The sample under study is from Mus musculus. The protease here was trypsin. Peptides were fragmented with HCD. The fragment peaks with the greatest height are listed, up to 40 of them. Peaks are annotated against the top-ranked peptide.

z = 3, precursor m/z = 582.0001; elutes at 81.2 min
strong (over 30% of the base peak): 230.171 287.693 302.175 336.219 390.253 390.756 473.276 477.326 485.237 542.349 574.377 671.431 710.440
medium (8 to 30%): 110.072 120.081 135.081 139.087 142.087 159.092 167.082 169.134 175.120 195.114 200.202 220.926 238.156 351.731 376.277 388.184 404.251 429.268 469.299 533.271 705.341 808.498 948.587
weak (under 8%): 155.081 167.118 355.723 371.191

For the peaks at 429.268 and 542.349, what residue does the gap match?
The distance between the peaks is 113.081, which fits the residue mass of leucine or isoleucine (L/I), 113.084.

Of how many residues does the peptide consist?
12 residues in total.

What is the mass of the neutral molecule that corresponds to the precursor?
Neutral mass = 3 × (m/z − 1.00728) = 1742.978 Da.

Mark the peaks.
376.277	y1 +K(tmt)
477.326	y2 +T
574.377	y3 +P
287.693	y3^2
671.431	y4 +P
336.219	y4^2
429.268	b2 +(tmt)-AQ
542.349	b3 +L
710.440	b5-H3PO4
230.171	whole tag

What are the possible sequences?
* (tmt)-AQLVS(ph)PPAPPTK(tmt)	99%